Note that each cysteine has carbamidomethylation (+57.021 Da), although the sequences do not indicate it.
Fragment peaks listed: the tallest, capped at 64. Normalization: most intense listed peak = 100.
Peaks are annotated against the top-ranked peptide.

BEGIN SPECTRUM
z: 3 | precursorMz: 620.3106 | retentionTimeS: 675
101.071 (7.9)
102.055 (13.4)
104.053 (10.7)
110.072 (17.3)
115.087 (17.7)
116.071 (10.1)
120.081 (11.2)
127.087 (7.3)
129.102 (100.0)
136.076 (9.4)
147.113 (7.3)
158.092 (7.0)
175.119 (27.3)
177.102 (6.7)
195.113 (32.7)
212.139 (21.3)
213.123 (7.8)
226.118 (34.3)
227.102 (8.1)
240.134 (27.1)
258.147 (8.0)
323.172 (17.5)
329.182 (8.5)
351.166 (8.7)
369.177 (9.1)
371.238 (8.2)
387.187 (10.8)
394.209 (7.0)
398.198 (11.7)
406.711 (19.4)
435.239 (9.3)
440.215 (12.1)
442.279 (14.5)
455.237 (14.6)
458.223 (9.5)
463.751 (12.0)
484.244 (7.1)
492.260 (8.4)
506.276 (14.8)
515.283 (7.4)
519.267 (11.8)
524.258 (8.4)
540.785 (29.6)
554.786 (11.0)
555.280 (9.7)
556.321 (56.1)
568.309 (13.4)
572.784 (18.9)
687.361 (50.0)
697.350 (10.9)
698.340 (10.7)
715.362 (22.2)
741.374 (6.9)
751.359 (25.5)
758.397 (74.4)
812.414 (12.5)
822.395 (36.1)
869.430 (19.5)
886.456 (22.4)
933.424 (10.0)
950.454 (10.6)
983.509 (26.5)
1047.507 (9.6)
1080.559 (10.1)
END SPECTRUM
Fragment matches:
175.119: y1+
435.239: y3+
506.276: y4+
751.359: y6+
822.395: y7+
950.454: y8+
1047.507: y9+
524.258: y9++
572.784: y10++
258.147: b2+
387.187: b3+
515.283: b4+
715.362: b6+
812.414: b7+
406.711: b7++
455.237: b8++
519.267: b9++
554.786: b10++
158.092: y1-NH3+
371.238: y3-CH4SO+
442.279: y4-CH4SO+
556.321: y5-CH4SO+
687.361: y6-CH4SO+
758.397: y7-CH4SO+
886.456: y8-CH4SO+
933.424: y8-NH3+
983.509: y9-CH4SO+
492.260: y9-CH4SO++
1080.559: y10-CH4SO+
540.785: y10-CH4SO++
240.134: b2-H2O+
369.177: b3-H2O+
568.309: b5-H2O+
697.350: b6-H2O+
698.340: b6-NH3+
398.198: b7-NH3++
323.172: int. PPQ
329.182: int. EKA
394.209: int. PPQA
458.223: int. EEKA
101.071: Q immonium
102.055: E immonium
104.053: M immonium
Likeliest peptide: KEEKAEPPQAMNALM[+15.9949]R (99%)
Mods: oxidation on M15; Elemental formula: C77H131N23O26S2; Calculated monoisotopic mass: 1857.9077 Da; Intensity explained: 67%; Bonds covered: 11 of 15; Precursor neutral mass: 1857.910 Da

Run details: Source organism: Homo sapiens. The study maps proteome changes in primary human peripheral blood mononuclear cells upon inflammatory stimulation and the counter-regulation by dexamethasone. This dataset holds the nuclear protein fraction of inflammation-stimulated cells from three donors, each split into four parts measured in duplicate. Recorded for this sample: material: peripheral blood mononuclear cells; treatment: inflammatory stimulation; extract: nuclear proteins; method: Q Exactive LC-MS/MS. Cleavage enzyme: trypsin. The technique used to fragment the peptides was HCD.